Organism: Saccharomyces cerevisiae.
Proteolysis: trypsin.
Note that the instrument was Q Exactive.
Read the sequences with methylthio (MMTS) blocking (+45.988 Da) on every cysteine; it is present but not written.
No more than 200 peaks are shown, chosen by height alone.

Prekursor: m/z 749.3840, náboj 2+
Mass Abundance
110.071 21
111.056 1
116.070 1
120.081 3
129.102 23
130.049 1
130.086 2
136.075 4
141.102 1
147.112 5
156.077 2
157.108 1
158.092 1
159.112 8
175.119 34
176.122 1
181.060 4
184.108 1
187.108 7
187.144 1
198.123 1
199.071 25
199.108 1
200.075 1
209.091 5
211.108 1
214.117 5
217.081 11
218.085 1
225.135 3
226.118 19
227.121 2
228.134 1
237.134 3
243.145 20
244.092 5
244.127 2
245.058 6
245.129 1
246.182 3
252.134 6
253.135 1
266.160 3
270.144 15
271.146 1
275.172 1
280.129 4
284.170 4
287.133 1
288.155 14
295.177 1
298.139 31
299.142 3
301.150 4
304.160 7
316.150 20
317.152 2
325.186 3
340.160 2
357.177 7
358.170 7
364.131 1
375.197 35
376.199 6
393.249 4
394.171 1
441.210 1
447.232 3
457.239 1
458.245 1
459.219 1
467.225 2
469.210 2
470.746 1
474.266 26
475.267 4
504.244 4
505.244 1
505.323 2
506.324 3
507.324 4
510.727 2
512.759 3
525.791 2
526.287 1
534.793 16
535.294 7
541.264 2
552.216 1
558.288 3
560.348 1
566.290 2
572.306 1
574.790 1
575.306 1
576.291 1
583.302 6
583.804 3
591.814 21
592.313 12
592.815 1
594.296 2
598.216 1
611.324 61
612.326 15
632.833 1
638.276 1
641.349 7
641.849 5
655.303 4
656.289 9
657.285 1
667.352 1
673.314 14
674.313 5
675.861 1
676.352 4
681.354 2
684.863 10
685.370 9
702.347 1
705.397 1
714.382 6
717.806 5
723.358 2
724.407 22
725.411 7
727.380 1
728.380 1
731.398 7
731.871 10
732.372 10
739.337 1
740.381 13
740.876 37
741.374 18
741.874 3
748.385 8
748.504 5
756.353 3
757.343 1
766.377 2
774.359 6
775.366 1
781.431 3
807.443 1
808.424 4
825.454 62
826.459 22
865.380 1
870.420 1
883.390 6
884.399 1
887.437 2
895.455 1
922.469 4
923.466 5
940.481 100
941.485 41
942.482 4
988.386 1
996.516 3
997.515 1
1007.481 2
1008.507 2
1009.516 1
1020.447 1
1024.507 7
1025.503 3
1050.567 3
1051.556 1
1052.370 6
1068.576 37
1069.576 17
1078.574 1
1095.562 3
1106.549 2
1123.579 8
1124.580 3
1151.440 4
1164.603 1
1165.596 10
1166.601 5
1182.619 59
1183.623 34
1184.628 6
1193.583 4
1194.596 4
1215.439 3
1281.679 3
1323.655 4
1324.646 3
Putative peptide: [+42.0106]-SSVNKDTIHVAER (confidence 0.99)
Modifications: acetylation on the N-terminus | Molecular formula: C62H104N20O23 | Mass error: -3.3 ppm | Organism: Saccharomyces cerevisiae | Precursor neutral mass: 1496.753 Da | Order not fixed by the main ion series: none
Annotated peaks: 940.481 -> y8, 825.454 -> y7, 611.324 -> y5, 1182.619 -> y10, 941.485 -> y8 isotope, 740.876 -> prec-NH3^2+, 1068.576 -> y9, 375.197 -> y3, 1183.623 -> y10 isotope, 175.119 -> y1, 298.139 -> b3-H2O, 474.266 -> y4, 199.071 -> b2-H2O, 826.459 -> y7 isotope, 724.407 -> y6, 110.071 -> immonium H, 591.814 -> y10^2+, 316.150 -> b3, 243.145 -> int. NK, 741.374 -> prec-NH3^2+ isotope, 1069.576 -> y9 isotope, 534.793 -> y9^2+, 612.326 -> y5 isotope, 288.155 -> a3, 673.314 -> b6, 740.381 -> prec-H2O^2+, 592.313 -> y10^2+ isotope, 217.081 -> b2, 1165.596 -> y10-NH3, 684.863 -> y12^2+, 685.370 -> y12^2+ isotope, 656.289 -> b6-NH3, 1123.579 -> b10, 159.112 -> int. SV-CO, 304.160 -> y2, 535.294 -> y9^2+ isotope, 1024.507 -> b9, 641.349 -> y11^2+, 358.170 -> y3-NH3, 187.108 -> int. SV, 725.411 -> y6 isotope, 376.199 -> y3 isotope, 583.302 -> y10-NH3^2+, 774.359 -> b7, 1184.628 -> y10 2nd isotope, 1166.601 -> y10-NH3 isotope, 214.117 -> int. VN, 674.313 -> b6 isotope, 923.466 -> y8-H2O isotope, 641.849 -> y11^2+ isotope, 676.352 -> y12-NH3^2+, 475.267 -> y4 isotope, 504.244 -> b9-NH3^2+, 808.424 -> y7-NH3, 942.482 -> y8 2nd isotope, 922.469 -> y8-H2O, 655.303 -> b6-H2O, 1323.655 -> b12, 301.150 -> int. SVN, 299.142 -> b3-H2O isotope, 1025.503 -> b9 isotope, 237.134 -> int. HV, 756.353 -> b7-H2O, 512.759 -> b9^2+, 741.874 -> prec-NH3^2+ 2nd isotope, 558.288 -> b5, 1124.580 -> b10 isotope, 1281.679 -> y11, 583.804 -> y10-NH3^2+ isotope, 1050.567 -> y9-H2O, 317.152 -> b3 isotope, 1007.481 -> b9-NH3, 1106.549 -> b10-NH3, 525.791 -> y9-H2O^2+, 594.296 -> y5-NH3, 887.437 -> b8, 541.264 -> b5-NH3, 467.225 -> int. DTIH, 244.127 -> int. KD, 457.239 -> y4-NH3, 200.075 -> b2-H2O isotope, 1164.603 -> y10-H2O, 632.833 -> y11-NH3^2+, 775.366 -> b7 isotope, 157.108 -> y1-H2O, 1051.556 -> y9-NH3, 870.420 -> b8-NH3, 470.746 -> y8^2+, 592.815 -> y10^2+ 2nd isotope, 526.287 -> y9-H2O^2+ isotope, 176.122 -> y1 isotope, 807.443 -> y7-H2O, 459.219 -> int. NKDT, 675.861 -> y12-H2O^2+, 158.092 -> y1-NH3, 130.049 -> b1, 287.133 -> y2-NH3, 218.085 -> b2 isotope